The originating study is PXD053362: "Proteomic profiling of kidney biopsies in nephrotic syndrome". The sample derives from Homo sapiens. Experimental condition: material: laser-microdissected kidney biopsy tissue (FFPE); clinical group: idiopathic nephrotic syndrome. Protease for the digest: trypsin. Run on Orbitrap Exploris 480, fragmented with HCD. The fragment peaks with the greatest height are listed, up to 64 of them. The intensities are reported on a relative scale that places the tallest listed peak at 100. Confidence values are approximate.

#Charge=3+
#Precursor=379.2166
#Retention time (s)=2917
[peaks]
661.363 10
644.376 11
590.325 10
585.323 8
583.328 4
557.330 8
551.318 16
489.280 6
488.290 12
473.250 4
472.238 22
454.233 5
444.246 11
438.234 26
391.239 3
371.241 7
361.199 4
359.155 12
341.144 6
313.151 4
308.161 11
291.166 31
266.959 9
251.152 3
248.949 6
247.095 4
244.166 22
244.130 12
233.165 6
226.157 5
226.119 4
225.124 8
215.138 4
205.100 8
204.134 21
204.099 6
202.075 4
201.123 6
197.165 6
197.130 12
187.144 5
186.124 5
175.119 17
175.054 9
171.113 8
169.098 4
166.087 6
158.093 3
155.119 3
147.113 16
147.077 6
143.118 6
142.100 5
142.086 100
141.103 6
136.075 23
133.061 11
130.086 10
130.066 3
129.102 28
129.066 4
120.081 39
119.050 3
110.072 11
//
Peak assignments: 147.113 -> y1 +K | 204.134 -> y2 +G | 291.166 -> y3 +S | 438.234 -> y4 +F | 551.318 -> y5 +L | 244.130 -> b2 +KD | 359.155 -> b3 +D | 472.238 -> b4 +I | 585.323 -> b5 +I | 129.102 -> y1-H2O | 130.086 -> y1-NH3 | 186.124 -> y2-H2O | 226.119 -> b2-H2O | 341.144 -> b3-H2O | 454.233 -> b4-H2O | 444.246 -> a4 | 557.330 -> a5 | 120.081 -> imm(F)
Rank 1: KDDIILFSGK 99%
Molecular formula: C52H86N12O16; Monoisotopic mass: 1134.6285 Da; Error: -0.4 ppm; Bonds covered: 8 of 9; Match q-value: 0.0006; Species: Homo sapiens